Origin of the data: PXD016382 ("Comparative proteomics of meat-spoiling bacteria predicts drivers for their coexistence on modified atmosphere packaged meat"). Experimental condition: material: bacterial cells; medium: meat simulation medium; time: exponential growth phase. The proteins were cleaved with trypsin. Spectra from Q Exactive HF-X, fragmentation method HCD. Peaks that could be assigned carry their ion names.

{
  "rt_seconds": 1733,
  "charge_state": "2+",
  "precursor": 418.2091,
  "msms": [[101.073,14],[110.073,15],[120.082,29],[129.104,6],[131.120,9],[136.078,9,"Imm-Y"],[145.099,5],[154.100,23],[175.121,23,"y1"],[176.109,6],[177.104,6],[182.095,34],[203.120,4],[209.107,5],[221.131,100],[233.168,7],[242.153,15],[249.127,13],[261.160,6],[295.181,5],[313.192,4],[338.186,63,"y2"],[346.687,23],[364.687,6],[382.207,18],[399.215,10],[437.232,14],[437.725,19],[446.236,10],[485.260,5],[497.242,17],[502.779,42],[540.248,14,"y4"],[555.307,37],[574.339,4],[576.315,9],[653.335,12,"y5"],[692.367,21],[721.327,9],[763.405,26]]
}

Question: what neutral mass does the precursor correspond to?
It comes to 834.404 Da, via (m/z − 1.00728) × 2.

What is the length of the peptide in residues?
It contains 7 residues.

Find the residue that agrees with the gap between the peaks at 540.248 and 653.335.
Delta = 113.087; match: leucine or isoleucine (L/I) (residue mass 113.084).

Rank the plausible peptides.
  [Gln->pyro-Glu]-QAISDYR	highly likely

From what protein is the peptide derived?
Leucine--tRNA ligase (leuS, A0AB35FZN8, Leuconostoc gelidum), residues 276 to 282 (other genes whose proteins hold it: 1).

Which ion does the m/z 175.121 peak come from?
m/z 175.121: y1, the last residue (R), charge 1+.

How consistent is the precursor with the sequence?
m/z calculated: 418.2009. Resulting error: +19.7 ppm.

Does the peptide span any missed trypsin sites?
The peptide contains none.